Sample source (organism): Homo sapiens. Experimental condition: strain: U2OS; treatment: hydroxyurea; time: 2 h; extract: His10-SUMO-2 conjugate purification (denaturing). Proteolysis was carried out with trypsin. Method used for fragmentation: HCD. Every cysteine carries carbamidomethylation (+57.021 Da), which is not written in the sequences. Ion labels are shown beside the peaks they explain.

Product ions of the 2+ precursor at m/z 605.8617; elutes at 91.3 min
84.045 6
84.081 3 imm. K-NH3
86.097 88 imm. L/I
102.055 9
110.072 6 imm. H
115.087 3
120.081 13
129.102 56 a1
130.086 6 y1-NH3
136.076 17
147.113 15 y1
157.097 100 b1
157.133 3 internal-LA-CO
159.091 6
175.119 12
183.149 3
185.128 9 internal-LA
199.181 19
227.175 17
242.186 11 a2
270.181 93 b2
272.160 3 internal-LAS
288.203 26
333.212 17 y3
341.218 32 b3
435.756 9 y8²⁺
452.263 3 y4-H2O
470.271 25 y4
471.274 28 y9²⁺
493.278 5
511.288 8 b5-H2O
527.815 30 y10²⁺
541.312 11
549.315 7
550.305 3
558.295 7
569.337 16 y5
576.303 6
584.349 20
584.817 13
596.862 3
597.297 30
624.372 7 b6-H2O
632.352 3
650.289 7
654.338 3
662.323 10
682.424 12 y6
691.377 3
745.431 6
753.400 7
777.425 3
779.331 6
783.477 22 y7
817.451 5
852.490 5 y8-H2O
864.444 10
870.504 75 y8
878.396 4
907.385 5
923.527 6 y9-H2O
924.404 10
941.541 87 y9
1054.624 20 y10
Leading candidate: (+43.01)-LLASTLVHSVK
Assignment confidence: 0.99
PTMs: carbamylation on the N-terminus | Formula: C54H95N15O16 | Theoretical neutral mass: 1209.7081 Da | Taxon: Homo sapiens | Precursor neutral mass: 1209.709 Da | Order taken from the database: S9-V10